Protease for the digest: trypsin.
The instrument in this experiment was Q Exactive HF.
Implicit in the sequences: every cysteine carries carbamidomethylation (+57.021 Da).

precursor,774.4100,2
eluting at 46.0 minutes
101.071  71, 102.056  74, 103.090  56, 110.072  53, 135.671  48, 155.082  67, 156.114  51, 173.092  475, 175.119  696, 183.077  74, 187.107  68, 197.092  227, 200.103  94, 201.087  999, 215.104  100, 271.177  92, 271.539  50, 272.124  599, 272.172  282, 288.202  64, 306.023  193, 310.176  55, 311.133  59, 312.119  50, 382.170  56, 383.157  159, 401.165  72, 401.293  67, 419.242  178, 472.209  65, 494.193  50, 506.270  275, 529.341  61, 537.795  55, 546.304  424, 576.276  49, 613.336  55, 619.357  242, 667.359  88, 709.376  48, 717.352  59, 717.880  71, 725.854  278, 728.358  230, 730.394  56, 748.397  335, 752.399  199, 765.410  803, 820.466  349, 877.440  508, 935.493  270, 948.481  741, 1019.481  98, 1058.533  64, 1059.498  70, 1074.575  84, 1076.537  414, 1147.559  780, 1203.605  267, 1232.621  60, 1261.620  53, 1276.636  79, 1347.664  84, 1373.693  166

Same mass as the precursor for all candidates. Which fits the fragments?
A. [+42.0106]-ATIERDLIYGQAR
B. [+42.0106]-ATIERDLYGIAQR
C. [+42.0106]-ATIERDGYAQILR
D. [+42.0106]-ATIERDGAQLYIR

Option C, [+42.0106]-ATIERDGYAQILR. Matched ions (b and y): 10 for A, 10 for B, 15 for C and 11 for D.

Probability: 0.85
Peak identities: 765.410 = prec-H2O(2+), 1147.559 = b10, 175.119 = y1, 546.304 = y9(2+), 820.466 = y7, 935.493 = y8, 1203.605 = y10-NH3, 728.358 = b6, 197.092 = b2-H2O, 1373.693 = b12, 215.104 = b2, 1019.481 = b9, 200.103 = internal AQ, 271.177 = y2-NH3, 667.359 = y11(2+), 1074.575 = y9-NH3, 102.056 = Imm-E, 717.880 = y12(2+), 101.071 = Imm-Q, 187.107 = a2, 401.293 = y3, 288.202 = y2, 529.341 = y4, 613.336 = b5, 310.176 = b3-H2O, 537.795 = y9-NH3(2+), 709.376 = y12-NH3(2+)